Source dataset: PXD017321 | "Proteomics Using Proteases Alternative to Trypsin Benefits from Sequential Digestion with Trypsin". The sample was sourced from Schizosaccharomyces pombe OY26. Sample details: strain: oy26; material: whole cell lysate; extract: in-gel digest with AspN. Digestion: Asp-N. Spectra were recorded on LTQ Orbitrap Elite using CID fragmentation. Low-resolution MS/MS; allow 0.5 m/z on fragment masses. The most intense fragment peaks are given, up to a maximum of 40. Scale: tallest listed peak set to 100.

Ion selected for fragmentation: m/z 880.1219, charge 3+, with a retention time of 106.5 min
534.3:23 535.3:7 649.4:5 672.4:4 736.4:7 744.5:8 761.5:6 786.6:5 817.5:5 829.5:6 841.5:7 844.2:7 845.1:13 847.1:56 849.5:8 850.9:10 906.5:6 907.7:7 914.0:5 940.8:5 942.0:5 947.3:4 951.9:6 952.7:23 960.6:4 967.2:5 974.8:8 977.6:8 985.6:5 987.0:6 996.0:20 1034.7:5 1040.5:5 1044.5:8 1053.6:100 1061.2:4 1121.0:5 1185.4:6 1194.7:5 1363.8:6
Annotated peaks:
- 534.3: y_5
- 649.4: y_6
- 736.4: y_7
- 849.5: y_8
- 906.5: y_9
- 967.2: y_18^2+
- 1363.8: b_12
- 996.0: b_18^2+
- 850.9: b_23^3+
- 1044.5: b_19-H2O^2+ or b_19-NH3^2+
- 535.3: y_5 isotope
Top hit: DGLTRYYPQAVVKQLGLSDPPSYA - fairly confident
Modifications: none
Monoisotopic mass: 2637.3439 Da
Matched intensity: 24%
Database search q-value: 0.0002
Observed mass: 2637.344 Da
Stretches of unproven order: D1-Y6, Y7-V12, K13-L15, P20-Y23